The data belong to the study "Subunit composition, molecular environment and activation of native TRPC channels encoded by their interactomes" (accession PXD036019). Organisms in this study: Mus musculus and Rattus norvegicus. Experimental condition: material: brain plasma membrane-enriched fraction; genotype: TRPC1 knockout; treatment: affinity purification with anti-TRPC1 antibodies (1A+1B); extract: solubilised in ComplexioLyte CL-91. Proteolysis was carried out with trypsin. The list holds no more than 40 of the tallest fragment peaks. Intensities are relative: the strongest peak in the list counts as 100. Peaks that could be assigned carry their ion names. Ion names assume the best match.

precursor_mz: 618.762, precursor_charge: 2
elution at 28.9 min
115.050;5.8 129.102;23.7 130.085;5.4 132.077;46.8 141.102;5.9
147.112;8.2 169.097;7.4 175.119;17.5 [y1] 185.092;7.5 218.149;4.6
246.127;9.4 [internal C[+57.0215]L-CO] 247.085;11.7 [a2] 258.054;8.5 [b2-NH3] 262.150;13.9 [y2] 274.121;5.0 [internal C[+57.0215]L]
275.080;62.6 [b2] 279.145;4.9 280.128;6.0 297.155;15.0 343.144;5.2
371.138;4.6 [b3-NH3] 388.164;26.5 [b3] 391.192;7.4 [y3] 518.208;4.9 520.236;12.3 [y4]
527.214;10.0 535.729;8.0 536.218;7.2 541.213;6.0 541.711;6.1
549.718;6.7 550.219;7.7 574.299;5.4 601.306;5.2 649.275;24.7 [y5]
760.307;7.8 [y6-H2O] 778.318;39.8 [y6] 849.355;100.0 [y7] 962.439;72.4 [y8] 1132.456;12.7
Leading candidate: NC[+57.0215]LAEEEESR [near certain, 99%]
Chemical formula: C47H77N15O22S
Explained intensity: 65%
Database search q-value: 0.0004